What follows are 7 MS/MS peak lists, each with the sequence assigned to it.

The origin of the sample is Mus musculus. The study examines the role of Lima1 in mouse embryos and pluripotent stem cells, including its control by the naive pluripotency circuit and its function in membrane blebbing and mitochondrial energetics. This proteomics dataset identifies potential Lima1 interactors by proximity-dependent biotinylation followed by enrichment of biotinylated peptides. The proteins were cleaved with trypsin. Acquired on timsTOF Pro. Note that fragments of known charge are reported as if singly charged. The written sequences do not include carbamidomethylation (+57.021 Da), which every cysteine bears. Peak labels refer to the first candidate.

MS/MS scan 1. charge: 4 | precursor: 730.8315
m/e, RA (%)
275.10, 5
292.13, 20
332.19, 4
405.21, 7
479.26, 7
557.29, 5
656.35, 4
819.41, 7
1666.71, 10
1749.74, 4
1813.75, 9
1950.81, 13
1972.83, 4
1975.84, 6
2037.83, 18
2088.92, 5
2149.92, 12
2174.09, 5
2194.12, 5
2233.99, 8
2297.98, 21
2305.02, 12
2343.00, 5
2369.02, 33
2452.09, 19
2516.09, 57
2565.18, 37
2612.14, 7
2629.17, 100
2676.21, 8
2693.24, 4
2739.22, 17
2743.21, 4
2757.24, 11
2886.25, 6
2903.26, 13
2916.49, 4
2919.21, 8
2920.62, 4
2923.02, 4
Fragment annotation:
* 275.10 = b2-NH3
* 292.13 = b2
* 332.19 = int. LFA
* 405.21 = b3
* 479.26 = int. LFAF
* 557.29 = y4
* 656.35 = y5
* 819.41 = y6
* 1666.71 = y14
* 1749.74 = y15-CH4SO
* 1813.75 = y15
* 1950.81 = y16
* 2037.83 = y17
* 2233.99 = y19-CH4SO
* 2297.98 = y19
* 2305.02 = y20-CH4SO
* 2369.02 = y20
* 2452.09 = y21-CH4SO
* 2516.09 = y21
* 2565.18 = y22-CH4SO
* 2612.14 = y22-NH3
* 2629.17 = y22
* 2693.24 = y23-CH4SO
* 2739.22 = y23-H2O
* 2757.24 = y23
Peptide: YQLFAFISHM[Oxidation]GTSTM[Oxidation]CGHYVCHIK
ID confidence: high, 99%
Competing matches: none in contention
Calculated mass: 2919.2965 Da

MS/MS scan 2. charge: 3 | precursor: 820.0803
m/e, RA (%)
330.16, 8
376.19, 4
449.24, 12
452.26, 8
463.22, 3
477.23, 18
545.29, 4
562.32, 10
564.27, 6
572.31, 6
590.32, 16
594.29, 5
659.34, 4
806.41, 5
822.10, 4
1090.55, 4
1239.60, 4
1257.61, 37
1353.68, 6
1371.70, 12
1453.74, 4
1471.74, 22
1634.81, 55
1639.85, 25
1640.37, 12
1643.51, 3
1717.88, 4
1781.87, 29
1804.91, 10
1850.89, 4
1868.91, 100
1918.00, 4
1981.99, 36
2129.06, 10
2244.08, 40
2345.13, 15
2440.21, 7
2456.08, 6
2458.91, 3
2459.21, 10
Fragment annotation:
* 330.16 = b3
* 376.19 = int. DFL
* 449.24 = a4
* 452.26 = y4
* 463.22 = int. DFLS
* 477.23 = b4
* 562.32 = a5
* 572.31 = b5-H2O
* 590.32 = b5
* 659.34 = b6-H2O
* 806.41 = b7-H2O
* 1239.60 = y11-H2O
* 1257.61 = y11
* 1453.74 = y13-H2O
* 1471.74 = y13
* 1634.81 = y14
* 1717.88 = y15-CH4SO
* 1781.87 = y15
* 1804.91 = y16-CH4SO
* 1850.89 = y16-H2O
* 1868.91 = y16
* 1918.00 = y17-CH4SO
* 1981.99 = y17
* 2129.06 = y18
* 2244.08 = y19
* 2345.13 = y20
Peptide: LTDFLSFYTLPSTVM[Oxidation]HHPAHK
ID confidence: high, 99%
Competing matches: none in contention
Calculated mass: 2457.2151 Da

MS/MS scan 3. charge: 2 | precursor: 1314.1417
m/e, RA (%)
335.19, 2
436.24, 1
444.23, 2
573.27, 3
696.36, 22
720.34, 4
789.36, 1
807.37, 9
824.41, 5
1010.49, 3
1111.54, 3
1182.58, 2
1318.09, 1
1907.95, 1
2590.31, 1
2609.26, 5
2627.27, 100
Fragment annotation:
* 335.19 = y3
* 436.24 = y4
* 444.23 = b4
* 573.27 = b5
* 696.36 = y6
* 720.34 = b6
* 789.36 = b7-H2O
* 807.37 = b7
* 824.41 = y7
* 1010.49 = y8
* 1111.54 = y9
* 1182.58 = y10
* 1907.95 = y17
* 2627.27 = prec
Peptide: AVCLEFSPNNTVLATWQPYTTSK
ID confidence: high, 99%
Competing matches: none in contention
Calculated mass: 2626.2737 Da

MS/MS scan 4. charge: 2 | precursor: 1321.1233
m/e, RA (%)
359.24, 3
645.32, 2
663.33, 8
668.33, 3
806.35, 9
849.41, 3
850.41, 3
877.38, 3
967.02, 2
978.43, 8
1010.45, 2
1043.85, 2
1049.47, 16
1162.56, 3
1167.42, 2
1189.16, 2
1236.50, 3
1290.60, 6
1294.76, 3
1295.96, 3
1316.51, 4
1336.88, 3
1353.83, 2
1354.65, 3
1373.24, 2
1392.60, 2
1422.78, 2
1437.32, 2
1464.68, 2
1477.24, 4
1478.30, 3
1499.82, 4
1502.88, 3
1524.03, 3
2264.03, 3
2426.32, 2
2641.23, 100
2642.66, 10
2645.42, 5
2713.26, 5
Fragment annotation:
* 359.24 = y3
* 645.32 = b6-H2O
* 663.33 = b6
* 806.35 = y7
* 849.41 = b7
* 850.41 = b7 isotope
* 877.38 = y8
* 978.43 = y9
* 1049.47 = y10
* 1162.56 = y11
* 1290.60 = y13
* 2264.03 = y21
* 2641.23 = prec
Peptide: TIYDVAWCQLTGALATACGDDAIR
ID confidence: fairly high, 90%
Competing matches: none in contention
Calculated mass: 2640.2312 Da

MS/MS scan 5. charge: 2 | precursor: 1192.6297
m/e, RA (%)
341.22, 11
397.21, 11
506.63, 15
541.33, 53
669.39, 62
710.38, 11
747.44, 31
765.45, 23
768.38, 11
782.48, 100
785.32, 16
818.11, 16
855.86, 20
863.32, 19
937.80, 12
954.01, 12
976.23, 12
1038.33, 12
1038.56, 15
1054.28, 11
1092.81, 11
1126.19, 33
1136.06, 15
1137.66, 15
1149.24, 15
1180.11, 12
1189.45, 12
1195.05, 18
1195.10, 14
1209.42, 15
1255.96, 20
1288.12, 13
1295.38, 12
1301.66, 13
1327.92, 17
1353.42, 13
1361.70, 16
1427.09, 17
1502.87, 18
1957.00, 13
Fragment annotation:
* 341.22 = int. NLL
* 541.33 = b5
* 669.39 = b6
* 710.38 = y6
* 765.45 = b7-NH3
* 782.48 = b7
* 1957.00 = y16
Peptide: VTNLLQLPQYFDLEIYTTGR
ID confidence: fairly high, 90%
Competing matches: none in contention
Calculated mass: 2383.2424 Da

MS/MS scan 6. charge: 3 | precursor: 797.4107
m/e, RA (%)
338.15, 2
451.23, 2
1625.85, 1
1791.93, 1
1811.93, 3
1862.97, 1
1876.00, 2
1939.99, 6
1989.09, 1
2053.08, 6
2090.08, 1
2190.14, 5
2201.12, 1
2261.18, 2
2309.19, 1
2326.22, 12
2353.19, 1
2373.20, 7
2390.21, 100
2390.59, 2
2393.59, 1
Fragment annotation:
* 338.15 = b3
* 451.23 = b4
* 1625.85 = y13
* 1811.93 = y14
* 1876.00 = y15-CH4SO
* 1939.99 = y15
* 1989.09 = y16-CH4SO
* 2053.08 = y16
* 2190.14 = y17
* 2261.18 = y18
* 2390.21 = prec
Peptide: [Acetyl]-SAHLQWM[Oxidation]VVRNCSSFLIKR
ID confidence: fairly high, 90%
Competing matches: none in contention
Calculated mass: 2389.2147 Da

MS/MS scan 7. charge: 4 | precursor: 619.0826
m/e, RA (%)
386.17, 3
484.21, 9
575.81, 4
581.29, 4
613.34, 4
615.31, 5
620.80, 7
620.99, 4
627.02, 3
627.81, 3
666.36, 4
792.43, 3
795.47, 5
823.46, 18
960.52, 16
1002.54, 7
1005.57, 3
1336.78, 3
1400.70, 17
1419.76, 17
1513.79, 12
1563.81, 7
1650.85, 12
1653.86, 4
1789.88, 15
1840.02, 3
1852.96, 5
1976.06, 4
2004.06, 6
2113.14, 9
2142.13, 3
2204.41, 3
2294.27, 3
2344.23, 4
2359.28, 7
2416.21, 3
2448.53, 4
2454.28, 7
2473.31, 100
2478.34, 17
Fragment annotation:
* 484.21 = b4
* 795.47 = a7
* 823.46 = b7
* 960.52 = b8
* 1002.54 = b16 2+
* 1400.70 = y10
* 1513.79 = y11
* 1563.81 = b13-NH3
* 1650.85 = y12
* 1976.06 = a16
* 2004.06 = b16
* 2473.31 = prec
Peptide: DRPDLILHIYTSRLYFHWK
ID confidence: fairly high, 90%
Competing matches: none in contention
Calculated mass: 2472.3066 Da